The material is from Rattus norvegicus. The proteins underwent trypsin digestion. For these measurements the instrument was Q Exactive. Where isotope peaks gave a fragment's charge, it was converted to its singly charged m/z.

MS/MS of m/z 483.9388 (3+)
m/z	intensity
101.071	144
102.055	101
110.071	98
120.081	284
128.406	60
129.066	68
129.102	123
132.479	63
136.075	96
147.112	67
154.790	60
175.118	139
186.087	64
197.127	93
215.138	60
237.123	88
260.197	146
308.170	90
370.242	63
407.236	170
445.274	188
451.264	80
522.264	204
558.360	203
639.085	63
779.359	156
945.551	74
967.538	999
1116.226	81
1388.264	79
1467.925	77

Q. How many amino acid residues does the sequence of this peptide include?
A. Residue count: 13.

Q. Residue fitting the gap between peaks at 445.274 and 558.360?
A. The step is 113.086; leucine or isoleucine (L/I) has residue mass 113.084 and matches it.

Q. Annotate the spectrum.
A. 101.071 -> Imm-Q | 102.055 -> Imm-E | 110.071 -> Imm-H | 129.102 -> y1-H2O+ | 147.112 -> y1+ | 260.197 -> y2+ | 308.170 -> b3+ | 370.242 -> y3-H2O+ | 407.236 -> b4+ | 445.274 -> y4+ | 522.264 -> b5+ | 558.360 -> y5+ | 779.359 -> b7+

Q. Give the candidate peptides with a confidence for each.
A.
1. HGLVDEQILGQLK, probability 99%

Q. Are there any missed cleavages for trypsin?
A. No.

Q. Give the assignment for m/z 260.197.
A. The signal at m/z 260.197 corresponds to y2+, namely the last 2 residues (LK), charge 1+.

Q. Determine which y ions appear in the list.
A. y1, y2, y4 and y5.